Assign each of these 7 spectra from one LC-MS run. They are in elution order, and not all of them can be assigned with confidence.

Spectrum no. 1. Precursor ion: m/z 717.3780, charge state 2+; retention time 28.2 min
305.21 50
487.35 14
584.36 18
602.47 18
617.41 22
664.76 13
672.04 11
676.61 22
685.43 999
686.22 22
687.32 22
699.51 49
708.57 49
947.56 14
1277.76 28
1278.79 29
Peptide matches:
1. [+304.2071]-QTM[+15.9949]HELAQR 60%
Precursor neutral mass: 1432.741 Da
Annotated peaks:
708.57  parent-18^2
947.56  b5

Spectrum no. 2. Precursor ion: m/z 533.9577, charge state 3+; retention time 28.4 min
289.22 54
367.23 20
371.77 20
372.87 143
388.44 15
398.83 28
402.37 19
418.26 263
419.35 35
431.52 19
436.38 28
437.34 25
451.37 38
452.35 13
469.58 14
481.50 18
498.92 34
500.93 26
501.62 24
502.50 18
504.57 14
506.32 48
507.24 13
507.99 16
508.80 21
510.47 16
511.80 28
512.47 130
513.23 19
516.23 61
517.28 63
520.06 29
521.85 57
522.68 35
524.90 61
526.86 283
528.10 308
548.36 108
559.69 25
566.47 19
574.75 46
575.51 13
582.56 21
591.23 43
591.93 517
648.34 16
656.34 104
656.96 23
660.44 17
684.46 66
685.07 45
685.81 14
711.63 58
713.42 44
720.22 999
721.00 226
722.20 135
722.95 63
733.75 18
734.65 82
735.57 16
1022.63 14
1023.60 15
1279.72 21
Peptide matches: not identified
Precursor neutral mass: 1598.851 Da

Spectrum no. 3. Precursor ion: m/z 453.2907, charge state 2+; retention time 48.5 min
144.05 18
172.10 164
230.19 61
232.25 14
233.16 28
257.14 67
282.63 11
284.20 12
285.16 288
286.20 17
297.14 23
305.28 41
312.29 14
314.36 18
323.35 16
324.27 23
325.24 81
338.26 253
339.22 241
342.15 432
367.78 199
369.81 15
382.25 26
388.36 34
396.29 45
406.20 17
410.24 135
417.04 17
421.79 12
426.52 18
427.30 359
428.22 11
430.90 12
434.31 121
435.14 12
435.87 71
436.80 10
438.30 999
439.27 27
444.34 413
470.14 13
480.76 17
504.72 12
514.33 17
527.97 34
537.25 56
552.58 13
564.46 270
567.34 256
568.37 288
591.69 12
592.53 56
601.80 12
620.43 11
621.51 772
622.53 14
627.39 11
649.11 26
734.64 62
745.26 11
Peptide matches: no peptide assigned
Precursor neutral mass: 904.567 Da

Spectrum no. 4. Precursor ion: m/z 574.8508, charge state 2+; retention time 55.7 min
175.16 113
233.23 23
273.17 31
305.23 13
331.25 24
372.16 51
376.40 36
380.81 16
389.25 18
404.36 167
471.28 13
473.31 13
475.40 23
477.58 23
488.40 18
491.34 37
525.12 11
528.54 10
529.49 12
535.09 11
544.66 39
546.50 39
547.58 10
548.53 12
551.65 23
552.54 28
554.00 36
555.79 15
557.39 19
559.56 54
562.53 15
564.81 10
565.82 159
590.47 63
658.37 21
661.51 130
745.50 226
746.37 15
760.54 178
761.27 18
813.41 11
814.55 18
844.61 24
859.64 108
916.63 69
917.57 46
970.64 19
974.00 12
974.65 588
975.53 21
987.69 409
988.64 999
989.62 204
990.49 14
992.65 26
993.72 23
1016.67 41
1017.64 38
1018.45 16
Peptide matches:
1. [+304.2071]-VSVAVVDR 99%
Monoisotopic mass: 1147.6886 Da; Precursor neutral mass: 1147.687 Da
Annotated peaks:
175.16  y1
273.17  y2-17
372.16  y3-17
376.40  a1
389.25  y3
404.36  b1
491.34  b2
565.82  parent-18^2
590.47  b3
658.37  y6
661.51  b4
745.50  y7
746.37  y7 isotope
760.54  b5
859.64  b6
974.65  b7
975.53  b7 isotope

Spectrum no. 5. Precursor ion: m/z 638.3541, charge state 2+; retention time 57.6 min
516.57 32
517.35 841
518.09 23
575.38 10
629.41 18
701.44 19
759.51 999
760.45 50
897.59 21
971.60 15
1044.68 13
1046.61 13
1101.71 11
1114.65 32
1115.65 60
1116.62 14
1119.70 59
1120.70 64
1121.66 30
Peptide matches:
1. [+304.2071]-PDPSPVFGR 85%
Monoisotopic mass: 1274.6944 Da; Precursor neutral mass: 1274.694 Da
Annotated peaks:
517.35  b2
701.44  b4
759.51  y7
760.45  y7 isotope
897.59  b6
1044.68  b7
1101.71  b8

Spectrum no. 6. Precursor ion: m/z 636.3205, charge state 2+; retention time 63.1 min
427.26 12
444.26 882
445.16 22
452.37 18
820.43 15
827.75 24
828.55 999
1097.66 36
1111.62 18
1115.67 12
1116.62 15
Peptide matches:
1. [+304.2071]-FGGFDPGDR 90%
Monoisotopic mass: 1270.6267 Da; Precursor neutral mass: 1270.626 Da
Annotated peaks:
427.26  y4-17
444.26  y4
445.16  y4 isotope
452.37  b1
820.43  y8
828.55  b5
1097.66  b8

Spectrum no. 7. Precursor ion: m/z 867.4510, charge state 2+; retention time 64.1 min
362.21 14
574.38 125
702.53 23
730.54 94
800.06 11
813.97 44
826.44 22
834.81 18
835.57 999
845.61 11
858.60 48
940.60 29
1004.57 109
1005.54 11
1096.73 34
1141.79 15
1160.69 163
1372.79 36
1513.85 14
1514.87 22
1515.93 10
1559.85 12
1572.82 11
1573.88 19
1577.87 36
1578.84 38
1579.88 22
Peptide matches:
1. [+304.2071]-GPDGVPAGWTAM[+15.9949]VR 80%
Precursor neutral mass: 1732.887 Da
Annotated peaks:
574.38  b3
702.53  a5
730.54  b5
858.60  parent-18^2
1004.57  y9
1005.54  y9 isotope
1160.69  y11
1372.79  y13
1559.85  b13

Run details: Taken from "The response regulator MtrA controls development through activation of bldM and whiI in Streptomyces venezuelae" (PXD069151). The material is from Streptomyces venezuelae. Mycelium from 5-day agar colonies lysed (SDS, French press, boiling), methanol/chloroform precipitated, trypsin digested, TMT16plex (12 channels) labelled, pooled, high-pH reversed-phase fractionated, analysed on Orbitrap Eclipse with RTS. Recorded for this sample: strain: NRRL B-65442; material: mycelium from agar colonies; time: 5 days; mixed channels: wild type and mtrA deletion, each on MYM agar and R2YE agar; genome: NZ_CP018074.1. Cleaved with trypsin. Precursors were fragmented using CID; instrument: Orbitrap Eclipse. Fragments were measured at unit resolution, so match them within 0.5 m/z.